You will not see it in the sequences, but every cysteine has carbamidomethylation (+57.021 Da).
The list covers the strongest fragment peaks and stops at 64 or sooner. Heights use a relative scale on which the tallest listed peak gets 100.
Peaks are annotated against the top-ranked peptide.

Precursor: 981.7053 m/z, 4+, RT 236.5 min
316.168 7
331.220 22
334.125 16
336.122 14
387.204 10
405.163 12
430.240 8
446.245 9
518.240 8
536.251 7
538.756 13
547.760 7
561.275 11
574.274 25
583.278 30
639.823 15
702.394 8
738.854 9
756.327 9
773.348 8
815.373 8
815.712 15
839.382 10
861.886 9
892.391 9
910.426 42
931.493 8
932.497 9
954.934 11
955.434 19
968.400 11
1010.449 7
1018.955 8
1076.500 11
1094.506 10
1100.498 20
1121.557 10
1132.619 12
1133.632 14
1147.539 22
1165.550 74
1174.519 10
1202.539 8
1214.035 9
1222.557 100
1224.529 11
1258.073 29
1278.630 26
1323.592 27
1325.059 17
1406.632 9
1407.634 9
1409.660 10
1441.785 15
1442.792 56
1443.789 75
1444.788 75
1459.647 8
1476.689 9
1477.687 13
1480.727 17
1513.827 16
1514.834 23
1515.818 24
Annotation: y2+ = 331.220; y3+ = 446.245; y4+ = 561.275; y6+ = 773.348; y12+ = 1476.689; y12++ = 738.854; y14++ = 861.886; y15++ = 954.934; y16++ = 1018.955; y17++ = 1100.498; y19++ = 1222.557; y19+++ = 815.373; y20++ = 1258.073; y21++ = 1323.592; b9+ = 910.426; b11+ = 1094.506; b11++ = 547.760; b12+ = 1165.550; b12++ = 583.278; b13+ = 1278.630; b13++ = 639.823; b14+ = 1409.660; b15+ = 1480.727; y6-NH3+ = 756.327; y16-NH3++ = 1010.449; y19-NH3++ = 1214.035; y23-H2O++ = 1406.632; b11-H2O+ = 1076.500; b11-H2O++ = 538.756; b12-H2O+ = 1147.539; b12-H2O++ = 574.274; int AIM = 316.168; int AIMA = 387.204; int PFYQ = 536.251; y19+++ 13C = 815.712; y15++ 13C = 955.434; y12+ 13C = 1477.687
Match: ALGLEHSSDPSAIMAPFYQWMDTENFVLPDDDRR
Posterior probability: 90%
Modifications: none | Molecular formula: C173H255N45O56S2 | Error: -0.2 ppm | Share of listed intensity explained: 58% | From protein: Matrix metalloproteinase-14 (MMP14, P50281) | Residues: 244-277 | Organism: Homo sapiens | Measured neutral mass: 3922.792 Da | Order not shown by the fragments: A1-D9, P10-S11, P16-F17, M21-D22, T23-L28, P29-D30

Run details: Sample organism: Homo sapiens. Sample conditions: strain: OVISE; material: cultured cells; genotype: ARID1A mutant with tet-inducible wild-type ARID1A; treatment: vehicle (DMSO); time: 96 h; medium: RPMI 1640 with 10% fetal calf serum. Fragment ions were generated by HCD.